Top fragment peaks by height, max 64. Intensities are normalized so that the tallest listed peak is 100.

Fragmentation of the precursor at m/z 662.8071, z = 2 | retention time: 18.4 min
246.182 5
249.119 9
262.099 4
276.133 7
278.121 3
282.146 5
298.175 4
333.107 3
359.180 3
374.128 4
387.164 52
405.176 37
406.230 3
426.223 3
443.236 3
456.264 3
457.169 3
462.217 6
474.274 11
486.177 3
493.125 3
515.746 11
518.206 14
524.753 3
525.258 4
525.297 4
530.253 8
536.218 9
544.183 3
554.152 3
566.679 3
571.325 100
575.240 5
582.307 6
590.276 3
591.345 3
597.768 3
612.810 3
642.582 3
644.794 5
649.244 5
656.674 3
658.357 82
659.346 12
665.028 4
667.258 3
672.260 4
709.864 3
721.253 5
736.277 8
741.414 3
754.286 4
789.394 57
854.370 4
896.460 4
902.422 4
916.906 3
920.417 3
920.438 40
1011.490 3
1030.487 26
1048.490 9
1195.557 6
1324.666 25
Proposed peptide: EFQMMSPPMVK
ID confidence: 0.99
Competing matches: none
Chemical formula: C58H93N13O16S3
Monoisotopic mass: 1323.6025 Da
Error: -2.2 ppm
Share of listed intensity explained: 74%
Bond coverage: 8 of 10
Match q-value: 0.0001
Protein match: Protein SSH4 (SSH4, P32343)
Protein positions: 146-156
Residues whose order the peaks leave open: P8-M9, V10-K11
Peak assignments:
m/z 246.18: y2+
m/z 249.12: a2+
m/z 276.13: internal-FQ
m/z 282.15: internal-SPP
m/z 387.16: b3-H2O+
m/z 405.18: b3+
m/z 456.26: y4-H2O+
m/z 474.27: y4+
m/z 515.75: y9-H2O++
m/z 518.21: b4-H2O+
m/z 524.75: y9++
m/z 536.22: b4+
m/z 571.33: y5+
m/z 649.24: b5-H2O+
m/z 658.36: y6+
m/z 667.26: b5+
m/z 736.28: b6-H2O+
m/z 754.29: b6+
m/z 789.39: y7+
m/z 902.42: y8-H2O+
m/z 920.44: y8+
m/z 1030.49: y9-H2O+
m/z 1048.49: y9+
m/z 1195.56: y10+

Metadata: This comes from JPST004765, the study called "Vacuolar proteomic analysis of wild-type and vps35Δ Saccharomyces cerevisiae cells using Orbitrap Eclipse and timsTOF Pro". The sample was taken from Saccharomyces cerevisiae. Experimental condition: strain: BY4741; material: isolated vacuoles; genotype: vps35 deletion; time: stationary phase. Protease used: trypsin.